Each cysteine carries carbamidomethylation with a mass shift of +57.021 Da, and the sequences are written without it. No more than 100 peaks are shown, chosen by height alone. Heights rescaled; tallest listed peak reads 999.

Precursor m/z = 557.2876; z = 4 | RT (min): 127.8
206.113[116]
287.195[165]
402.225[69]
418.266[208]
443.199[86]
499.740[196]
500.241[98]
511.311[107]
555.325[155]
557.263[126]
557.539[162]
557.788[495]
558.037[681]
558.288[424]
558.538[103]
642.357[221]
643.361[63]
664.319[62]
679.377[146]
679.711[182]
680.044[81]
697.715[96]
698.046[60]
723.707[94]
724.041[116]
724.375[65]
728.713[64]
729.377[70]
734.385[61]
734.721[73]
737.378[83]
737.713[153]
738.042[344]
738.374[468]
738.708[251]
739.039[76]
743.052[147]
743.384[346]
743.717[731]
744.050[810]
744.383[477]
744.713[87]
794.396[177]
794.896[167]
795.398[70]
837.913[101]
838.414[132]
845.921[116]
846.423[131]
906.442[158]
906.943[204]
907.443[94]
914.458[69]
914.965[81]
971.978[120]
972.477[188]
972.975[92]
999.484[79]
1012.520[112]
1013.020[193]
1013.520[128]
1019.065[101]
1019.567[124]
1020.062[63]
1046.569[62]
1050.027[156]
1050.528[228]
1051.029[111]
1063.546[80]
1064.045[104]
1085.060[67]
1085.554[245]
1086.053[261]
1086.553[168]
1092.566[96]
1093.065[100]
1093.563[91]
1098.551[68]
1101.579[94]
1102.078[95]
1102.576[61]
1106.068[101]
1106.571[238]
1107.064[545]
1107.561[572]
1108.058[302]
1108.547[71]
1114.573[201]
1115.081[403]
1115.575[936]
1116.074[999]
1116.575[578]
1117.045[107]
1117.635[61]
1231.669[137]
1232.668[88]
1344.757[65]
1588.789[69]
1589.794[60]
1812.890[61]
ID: LDNNLDSVSLLIDHVCSRR [fairly confident, 90%]
Monoisotopic mass: 2225.1223 Da | Precursor error: -0.4 ppm | Share of listed intensity explained: 0% | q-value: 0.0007 | Taxon: Mus musculus | Observed mass: 2225.121 Da | Order not shown by the fragments: L1-R19
Annotation: no assignments

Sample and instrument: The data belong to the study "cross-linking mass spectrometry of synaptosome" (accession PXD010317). Sample origin: Mus musculus. Recorded for this sample: run type: fraction series; strain: C57BL/6; material: hippocampus; extract: synaptosome fraction; treatment: DSSO cross-linking; fraction: SCX fraction 18. The sample was digested using trypsin. Instrument: LTQ Orbitrap Elite, ETD.